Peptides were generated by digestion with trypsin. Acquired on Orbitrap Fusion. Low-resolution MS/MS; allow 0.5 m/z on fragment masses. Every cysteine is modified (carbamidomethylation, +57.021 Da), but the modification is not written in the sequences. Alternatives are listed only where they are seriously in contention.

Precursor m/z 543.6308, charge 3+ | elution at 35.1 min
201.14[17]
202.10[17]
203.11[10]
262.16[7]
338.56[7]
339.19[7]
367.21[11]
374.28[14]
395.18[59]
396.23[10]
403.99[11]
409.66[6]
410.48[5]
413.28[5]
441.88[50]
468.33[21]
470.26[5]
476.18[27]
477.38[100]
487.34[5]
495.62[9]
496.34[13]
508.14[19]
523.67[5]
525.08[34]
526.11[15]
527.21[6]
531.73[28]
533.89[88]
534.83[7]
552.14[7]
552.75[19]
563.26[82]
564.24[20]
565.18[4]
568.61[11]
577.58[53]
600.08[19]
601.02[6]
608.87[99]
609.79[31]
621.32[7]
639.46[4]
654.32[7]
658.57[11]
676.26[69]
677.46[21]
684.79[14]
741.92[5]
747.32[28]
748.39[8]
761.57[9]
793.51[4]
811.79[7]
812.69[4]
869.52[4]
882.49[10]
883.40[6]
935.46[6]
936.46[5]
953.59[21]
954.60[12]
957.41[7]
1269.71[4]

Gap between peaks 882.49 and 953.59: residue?
The gap is 71.10, which matches alanine (A), residue mass 71.04.

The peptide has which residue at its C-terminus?
Lysine, i.e. K.

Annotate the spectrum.
- 262.16: y2 +DK
- 476.18: y4 +DV
- 563.26: y5 +S
- 676.26: y6 +L
- 338.56: y6(2+)
- 747.32: y7 +A
- 374.28: y7(2+)
- 409.66: y8(2+) +A
- 495.62: y10(2+) +GD
- 552.75: y11(2+) +L
- 608.87: y12(2+) +I
- 658.57: y13(2+) +V
- 413.28: b4
- 639.46: b6 +IL
- 882.49: b9 +GDA
- 441.88: b9(2+)
- 953.59: b10 +A
- 477.38: b10(2+)
- 533.89: b11(2+) +L
- 577.58: b12(2+) +S
- 395.18: b4-H2O
- 621.32: b6-H2O
- 935.46: b10-H2O
- 468.33: b10-H2O(2+)
- 525.08: b11-H2O(2+)
- 684.79: b14(2+) or y14-H2O(2+)
- 396.23: b4-H2O+i
- 564.24: y5+i
- 677.46: y6+i
- 748.39: y7+i
- 883.40: b9+i
- 936.46: b10-H2O+i
- 954.60: b10+i

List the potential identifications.
ELAVILGDAALSDVDK - very strong

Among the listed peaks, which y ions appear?
y2, y4, y5, y6, y7, y8, y10, y11, y12 and y13.